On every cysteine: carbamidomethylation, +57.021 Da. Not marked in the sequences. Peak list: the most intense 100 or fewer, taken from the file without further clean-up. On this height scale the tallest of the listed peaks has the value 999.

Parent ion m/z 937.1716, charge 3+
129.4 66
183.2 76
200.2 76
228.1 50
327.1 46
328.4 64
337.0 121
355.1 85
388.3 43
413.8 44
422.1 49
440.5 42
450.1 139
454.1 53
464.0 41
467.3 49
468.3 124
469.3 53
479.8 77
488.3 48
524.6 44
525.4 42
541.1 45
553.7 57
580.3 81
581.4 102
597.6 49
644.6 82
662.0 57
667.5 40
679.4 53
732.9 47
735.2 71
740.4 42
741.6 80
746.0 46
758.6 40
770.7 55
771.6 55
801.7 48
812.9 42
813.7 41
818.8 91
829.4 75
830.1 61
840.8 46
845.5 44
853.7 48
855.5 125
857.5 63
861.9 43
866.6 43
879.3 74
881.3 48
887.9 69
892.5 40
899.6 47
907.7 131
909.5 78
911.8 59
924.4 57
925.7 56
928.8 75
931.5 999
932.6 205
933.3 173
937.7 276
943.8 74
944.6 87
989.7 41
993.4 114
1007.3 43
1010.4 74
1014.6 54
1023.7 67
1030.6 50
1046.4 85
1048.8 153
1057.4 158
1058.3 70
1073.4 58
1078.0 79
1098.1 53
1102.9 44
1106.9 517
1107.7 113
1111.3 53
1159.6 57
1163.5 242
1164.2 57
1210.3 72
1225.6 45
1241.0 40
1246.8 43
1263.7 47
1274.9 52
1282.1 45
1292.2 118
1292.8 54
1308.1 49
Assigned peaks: {"200.2": "a2", "355.1": "b4-NH3", "388.3": "y4", "468.3": "b5-NH3", "469.3": "b5-NH3 13C", "580.3": "b6-H2O or y13²⁺", "581.4": "b6-NH3", "644.6": "y14²⁺", "740.4": "y8-H2O", "758.6": "y8", "829.4": "y18²⁺", "855.5": "y9-H2O or y27-H2O³⁺", "907.7": "b9-NH3", "924.4": "b9", "931.5": "p-H2O³⁺", "993.4": "y21²⁺", "1057.4": "y22²⁺", "1106.9": "y23²⁺", "1159.6": "y13", "1163.5": "y24²⁺"}
Best candidate: QVGSLIVQVLDGIAEKGDGGDAAVEAAVK (99%)
Modified residues: none; Calculated monoisotopic mass: 2808.4869 Da; Mass error: +2.2 ppm; Share of listed intensity explained: 38%; Backbone bonds with an ion: 10 of 28; Protein: Serine hydroxymethyltransferase (glyA, A9VYW6); Location: 392-420; Species: Methylorubrum extorquens; Neutral mass: 2808.493 Da

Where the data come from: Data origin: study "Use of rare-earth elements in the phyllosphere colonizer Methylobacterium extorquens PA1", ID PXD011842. Sample: Methylorubrum extorquens PA1. Recorded for this sample: strain: PA1; material: bacterial cells. The peptides result from digestion with trypsin. Which instrument and fragmentation? Orbitrap Fusion and HCD. Expect fragment mass errors of up to 0.5 m/z.